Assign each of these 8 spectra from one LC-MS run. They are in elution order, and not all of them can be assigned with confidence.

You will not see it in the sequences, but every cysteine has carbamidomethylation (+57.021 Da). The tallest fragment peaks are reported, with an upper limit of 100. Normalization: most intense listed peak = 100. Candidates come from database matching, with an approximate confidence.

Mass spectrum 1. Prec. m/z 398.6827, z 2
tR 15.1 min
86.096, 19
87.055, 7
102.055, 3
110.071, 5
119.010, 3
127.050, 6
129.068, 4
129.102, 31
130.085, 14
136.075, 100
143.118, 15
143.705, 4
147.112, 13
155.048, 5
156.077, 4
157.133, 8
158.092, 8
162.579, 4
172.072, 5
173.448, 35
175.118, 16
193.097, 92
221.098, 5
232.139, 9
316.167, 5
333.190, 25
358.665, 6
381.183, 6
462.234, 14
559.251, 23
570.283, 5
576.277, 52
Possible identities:
* GYNETGR (confidence 0.95)
Bond coverage: 5 of 6
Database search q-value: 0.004
Source protein: ATP synthase, subunit C (ntpC, D5RFM9)
Species: Fusobacterium nucleatum
Measured neutral mass: 795.351 Da
Explained peaks:
- 136.075: Y immonium
- 193.097: a2
- 576.277: y5
- 333.190: y3
- 559.251: y5-NH3
- 175.118: y1
- 462.234: y4
- 232.139: y2
- 158.092: y1-NH3
- 87.055: N immonium
- 316.167: y3-NH3
- 102.055: E immonium

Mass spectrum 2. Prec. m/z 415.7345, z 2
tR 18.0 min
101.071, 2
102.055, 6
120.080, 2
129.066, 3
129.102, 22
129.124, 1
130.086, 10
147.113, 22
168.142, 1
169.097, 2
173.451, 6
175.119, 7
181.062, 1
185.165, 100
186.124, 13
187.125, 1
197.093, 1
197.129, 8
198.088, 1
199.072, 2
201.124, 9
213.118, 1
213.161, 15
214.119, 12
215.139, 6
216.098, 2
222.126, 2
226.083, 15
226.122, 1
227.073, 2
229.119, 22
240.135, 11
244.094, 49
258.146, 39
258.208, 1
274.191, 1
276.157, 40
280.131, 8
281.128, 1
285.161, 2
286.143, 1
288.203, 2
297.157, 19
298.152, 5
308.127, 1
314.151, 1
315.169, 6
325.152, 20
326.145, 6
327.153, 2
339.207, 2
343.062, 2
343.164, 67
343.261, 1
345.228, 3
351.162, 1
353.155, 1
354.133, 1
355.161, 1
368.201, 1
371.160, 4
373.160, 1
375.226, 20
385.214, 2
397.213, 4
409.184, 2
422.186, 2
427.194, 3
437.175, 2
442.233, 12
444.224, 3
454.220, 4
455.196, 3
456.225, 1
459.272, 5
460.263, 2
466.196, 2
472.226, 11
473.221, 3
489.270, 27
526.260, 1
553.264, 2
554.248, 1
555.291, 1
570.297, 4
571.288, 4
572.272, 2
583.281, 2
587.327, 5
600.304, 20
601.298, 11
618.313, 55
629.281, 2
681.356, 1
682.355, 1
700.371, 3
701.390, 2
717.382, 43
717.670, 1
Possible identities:
* IVENVEK (confidence 0.95)
Bond coverage: 6 of 6
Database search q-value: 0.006
Source protein: Histidine ammonia-lyase 1 (hutH1, Q8RFC2)
Species: Fusobacterium nucleatum
Measured neutral mass: 829.454 Da
Explained peaks:
- 185.165: a2
- 343.164: internal VEN
- 618.313: y5
- 244.094: internal EN
- 717.382: y6
- 276.157: y2
- 258.146: y2-H2O
- 489.270: y4
- 229.119: internal VE
- 147.113: y1
- 129.102: y1-H2O
- 325.152: internal VEN-H2O
- 375.226: y3
- 600.304: y5-H2O
- 226.083: internal EN-H2O
- 213.161: b2
- 186.124: internal NV-CO
- 214.119: internal NV
- 442.233: internal VENV
- 130.086: y1-NH3
- 201.124: internal VE-CO
- 102.055: E immonium
- 216.098: internal EN-CO
- 187.125: internal NV-CO iso1

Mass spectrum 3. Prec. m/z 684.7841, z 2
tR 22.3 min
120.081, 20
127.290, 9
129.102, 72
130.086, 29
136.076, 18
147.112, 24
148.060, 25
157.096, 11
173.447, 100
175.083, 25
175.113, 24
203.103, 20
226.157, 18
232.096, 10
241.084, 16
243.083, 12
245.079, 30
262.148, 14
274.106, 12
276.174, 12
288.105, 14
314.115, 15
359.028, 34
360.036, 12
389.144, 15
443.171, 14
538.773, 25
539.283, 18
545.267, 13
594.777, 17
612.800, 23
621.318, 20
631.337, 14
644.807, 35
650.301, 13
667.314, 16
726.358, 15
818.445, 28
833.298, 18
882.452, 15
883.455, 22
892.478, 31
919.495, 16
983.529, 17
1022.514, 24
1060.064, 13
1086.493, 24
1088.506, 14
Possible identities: no confident match
Measured neutral mass: 1367.554 Da

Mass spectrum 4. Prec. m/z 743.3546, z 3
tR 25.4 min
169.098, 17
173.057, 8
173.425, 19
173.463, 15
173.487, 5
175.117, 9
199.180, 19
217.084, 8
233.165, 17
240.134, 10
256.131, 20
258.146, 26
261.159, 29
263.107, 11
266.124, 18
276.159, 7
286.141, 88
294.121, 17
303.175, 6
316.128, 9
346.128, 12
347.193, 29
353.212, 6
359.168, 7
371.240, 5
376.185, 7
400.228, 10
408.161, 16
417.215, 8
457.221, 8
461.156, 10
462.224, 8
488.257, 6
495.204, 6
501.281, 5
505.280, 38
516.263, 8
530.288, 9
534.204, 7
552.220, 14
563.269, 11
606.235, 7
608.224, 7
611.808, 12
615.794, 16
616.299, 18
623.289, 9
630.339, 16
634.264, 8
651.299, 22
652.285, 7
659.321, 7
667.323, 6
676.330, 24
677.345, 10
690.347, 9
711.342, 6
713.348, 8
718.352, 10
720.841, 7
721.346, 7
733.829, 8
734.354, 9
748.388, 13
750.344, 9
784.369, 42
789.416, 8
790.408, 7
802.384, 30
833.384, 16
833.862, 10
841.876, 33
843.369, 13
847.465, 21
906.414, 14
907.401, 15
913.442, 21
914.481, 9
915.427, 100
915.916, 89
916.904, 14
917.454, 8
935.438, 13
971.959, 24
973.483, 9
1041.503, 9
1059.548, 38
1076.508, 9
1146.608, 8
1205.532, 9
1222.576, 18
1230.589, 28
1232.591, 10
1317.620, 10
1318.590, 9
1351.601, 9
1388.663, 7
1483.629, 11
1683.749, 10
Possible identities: unidentified
Measured neutral mass: 2227.042 Da

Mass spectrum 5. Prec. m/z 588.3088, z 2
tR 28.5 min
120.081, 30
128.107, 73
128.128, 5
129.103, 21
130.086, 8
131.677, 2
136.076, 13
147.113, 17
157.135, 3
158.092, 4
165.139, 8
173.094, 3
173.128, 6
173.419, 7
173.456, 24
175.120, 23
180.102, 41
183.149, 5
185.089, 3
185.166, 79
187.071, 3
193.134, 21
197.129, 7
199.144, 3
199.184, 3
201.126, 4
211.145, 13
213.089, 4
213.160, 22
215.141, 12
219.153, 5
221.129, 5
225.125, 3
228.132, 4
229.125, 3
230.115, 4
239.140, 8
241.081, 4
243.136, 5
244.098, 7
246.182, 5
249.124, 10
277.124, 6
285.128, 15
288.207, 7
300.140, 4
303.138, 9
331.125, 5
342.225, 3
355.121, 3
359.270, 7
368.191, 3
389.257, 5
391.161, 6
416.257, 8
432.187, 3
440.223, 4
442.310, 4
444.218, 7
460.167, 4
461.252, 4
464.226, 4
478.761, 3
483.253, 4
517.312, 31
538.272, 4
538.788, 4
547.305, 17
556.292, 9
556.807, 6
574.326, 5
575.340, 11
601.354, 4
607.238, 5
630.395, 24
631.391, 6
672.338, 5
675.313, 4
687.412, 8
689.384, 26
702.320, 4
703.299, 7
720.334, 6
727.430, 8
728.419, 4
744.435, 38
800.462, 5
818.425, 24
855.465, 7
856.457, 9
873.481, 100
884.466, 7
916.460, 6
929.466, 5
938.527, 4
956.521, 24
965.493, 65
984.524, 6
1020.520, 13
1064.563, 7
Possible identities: no peptide assigned
Measured neutral mass: 1174.603 Da

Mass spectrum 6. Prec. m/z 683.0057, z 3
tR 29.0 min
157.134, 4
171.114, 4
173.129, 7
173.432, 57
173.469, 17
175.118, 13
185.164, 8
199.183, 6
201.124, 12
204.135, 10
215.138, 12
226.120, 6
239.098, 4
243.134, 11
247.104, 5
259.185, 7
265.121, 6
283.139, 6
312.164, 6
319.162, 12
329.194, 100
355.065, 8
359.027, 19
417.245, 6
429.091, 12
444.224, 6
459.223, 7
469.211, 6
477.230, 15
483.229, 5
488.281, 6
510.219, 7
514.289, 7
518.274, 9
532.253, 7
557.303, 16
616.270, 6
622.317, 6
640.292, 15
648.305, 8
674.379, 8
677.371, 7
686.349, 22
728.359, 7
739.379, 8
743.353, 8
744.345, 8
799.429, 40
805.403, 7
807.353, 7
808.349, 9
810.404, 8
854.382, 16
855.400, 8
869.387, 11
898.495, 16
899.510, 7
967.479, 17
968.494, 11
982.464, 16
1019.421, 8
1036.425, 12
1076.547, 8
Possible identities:
* EYEKQDNELVIELDPGR (confidence 0.99)
Bond coverage: 8 of 16
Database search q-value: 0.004
Source protein: Ribosomal protein L11 methyltransferase (prmA, Q8R6G7)
Species: Fusobacterium nucleatum
Measured neutral mass: 2045.995 Da
Explained peaks:
- 329.194: y3
- 799.429: y7
- 686.349: y6
- 557.303: y5
- 898.495: y8
- 175.118: y1
- 1036.425: b8
- 444.224: y4
- 616.270: b10-NH3 2+
- 265.121: a2
- 312.164: y3-NH3

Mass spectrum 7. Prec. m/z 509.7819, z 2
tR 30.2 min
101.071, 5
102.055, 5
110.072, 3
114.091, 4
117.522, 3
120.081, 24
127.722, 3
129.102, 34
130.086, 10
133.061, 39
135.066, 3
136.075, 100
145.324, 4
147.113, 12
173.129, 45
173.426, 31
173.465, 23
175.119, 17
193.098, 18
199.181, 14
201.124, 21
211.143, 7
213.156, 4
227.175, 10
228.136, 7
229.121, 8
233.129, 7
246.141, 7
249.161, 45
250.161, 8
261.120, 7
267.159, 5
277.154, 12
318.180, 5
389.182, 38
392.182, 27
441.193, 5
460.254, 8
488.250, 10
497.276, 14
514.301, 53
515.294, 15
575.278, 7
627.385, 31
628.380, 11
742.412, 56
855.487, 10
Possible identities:
* YLDIPLER (confidence 0.85)
Bond coverage: 5 of 7
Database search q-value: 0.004
Source protein: Proline--tRNA ligase (proS, D5RFE3)
Species: Fusobacterium nucleatum
Measured neutral mass: 1017.549 Da
Explained peaks:
- 136.075: Y immonium
- 742.412: y6
- 514.301: y4
- 249.161: a2
- 627.385: y5
- 392.182: b3
- 201.124: internal LD-CO
- 175.119: y1
- 497.276: y4-NH3
- 277.154: b2
- 855.487: y7
- 229.121: internal LD
- 211.143: internal IP
- 102.055: E immonium

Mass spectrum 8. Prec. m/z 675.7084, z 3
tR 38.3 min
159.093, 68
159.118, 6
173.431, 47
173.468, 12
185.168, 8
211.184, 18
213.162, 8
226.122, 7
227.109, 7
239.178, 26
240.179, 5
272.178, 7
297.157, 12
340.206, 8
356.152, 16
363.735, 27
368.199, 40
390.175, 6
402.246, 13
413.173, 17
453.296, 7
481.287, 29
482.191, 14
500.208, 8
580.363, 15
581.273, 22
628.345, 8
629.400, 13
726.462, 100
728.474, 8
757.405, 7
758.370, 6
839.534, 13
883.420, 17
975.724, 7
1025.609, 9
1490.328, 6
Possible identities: unidentified
Measured neutral mass: 2024.103 Da

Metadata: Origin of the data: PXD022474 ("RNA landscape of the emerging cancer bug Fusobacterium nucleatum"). The sample was sourced from Fusobacterium nucleatum subsp. nucleatum ATCC 23726. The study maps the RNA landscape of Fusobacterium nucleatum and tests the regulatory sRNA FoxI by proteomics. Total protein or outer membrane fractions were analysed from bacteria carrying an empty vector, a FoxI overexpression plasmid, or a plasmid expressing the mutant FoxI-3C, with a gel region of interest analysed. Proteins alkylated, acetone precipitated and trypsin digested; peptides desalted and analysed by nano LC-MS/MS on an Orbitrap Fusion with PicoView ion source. Experimental condition: strain: ATCC 23726. Protein digestion was performed with trypsin. Precursors were fragmented using HCD; instrument: Orbitrap Fusion.